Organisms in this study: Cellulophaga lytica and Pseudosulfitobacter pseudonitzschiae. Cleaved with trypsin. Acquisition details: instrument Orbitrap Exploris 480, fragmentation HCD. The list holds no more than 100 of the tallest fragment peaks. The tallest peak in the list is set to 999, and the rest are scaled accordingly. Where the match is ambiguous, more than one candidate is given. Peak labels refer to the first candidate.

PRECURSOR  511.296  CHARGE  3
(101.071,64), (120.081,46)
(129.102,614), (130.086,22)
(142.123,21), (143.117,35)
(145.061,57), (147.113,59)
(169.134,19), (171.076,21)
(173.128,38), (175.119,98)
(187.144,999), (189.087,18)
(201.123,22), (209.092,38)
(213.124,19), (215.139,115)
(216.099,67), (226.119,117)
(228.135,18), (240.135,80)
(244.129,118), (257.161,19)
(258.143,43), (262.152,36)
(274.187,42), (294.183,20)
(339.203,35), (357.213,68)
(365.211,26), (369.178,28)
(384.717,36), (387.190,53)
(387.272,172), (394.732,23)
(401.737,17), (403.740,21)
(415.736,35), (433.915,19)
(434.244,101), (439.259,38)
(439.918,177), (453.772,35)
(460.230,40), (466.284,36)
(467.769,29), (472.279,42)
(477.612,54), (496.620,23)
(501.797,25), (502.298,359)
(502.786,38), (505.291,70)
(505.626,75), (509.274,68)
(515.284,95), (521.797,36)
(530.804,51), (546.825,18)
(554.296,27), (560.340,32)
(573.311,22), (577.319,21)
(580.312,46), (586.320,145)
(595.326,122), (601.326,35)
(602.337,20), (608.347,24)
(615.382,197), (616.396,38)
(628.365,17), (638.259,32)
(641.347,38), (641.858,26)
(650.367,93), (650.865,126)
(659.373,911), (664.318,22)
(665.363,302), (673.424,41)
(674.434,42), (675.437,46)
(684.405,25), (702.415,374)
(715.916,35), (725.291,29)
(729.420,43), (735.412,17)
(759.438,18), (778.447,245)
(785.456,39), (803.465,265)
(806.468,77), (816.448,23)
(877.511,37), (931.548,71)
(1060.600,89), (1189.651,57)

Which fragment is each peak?
y1 +R at 175.119 | y2 +V at 274.187 | y3 +I at 387.272 | y4 +D at 502.298 | y5 +L at 615.382 | y6 +S at 702.415 | y7 +T at 803.465 | y8 +K at 931.548 | y8++ at 466.284 | y9 +E at 1060.600 | y9++ at 530.804 | y10 +E at 1189.651 | y10++ at 595.326 | y11++ +K at 659.373 | y11+++ at 439.918 | y12++ +I at 715.916 | y12+++ at 477.612 | b2 +TI at 215.139 | b4 +KE at 472.279 | b5 +E at 601.326 | b6 +K at 729.420 | b6++ at 365.211 | b7++ +T at 415.736 | b10++ +SLD at 573.311 | y2-NH3 at 257.161 | y6-H2O at 684.405 | y7-H2O at 785.456 | y9-H2O++ at 521.797 | y10-H2O++ at 586.320 | y11-H2O++ at 650.367 | y11-NH3++ at 650.865 | a2 at 187.144 | precursor-H2O+++ at 505.291 | precursor-NH3+++ at 505.626 | TS-H2O internal at 171.076 | SL-CO internal at 173.128 | TS internal at 189.087 | SL internal at 201.123 | KE-H2O internal at 240.135 | KE internal at 258.143 | KEE-H2O internal at 369.178 | KEE internal at 387.190 | KEEK internal at 515.284

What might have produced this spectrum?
{"TIKEEKTSLDIVR": "very strong"}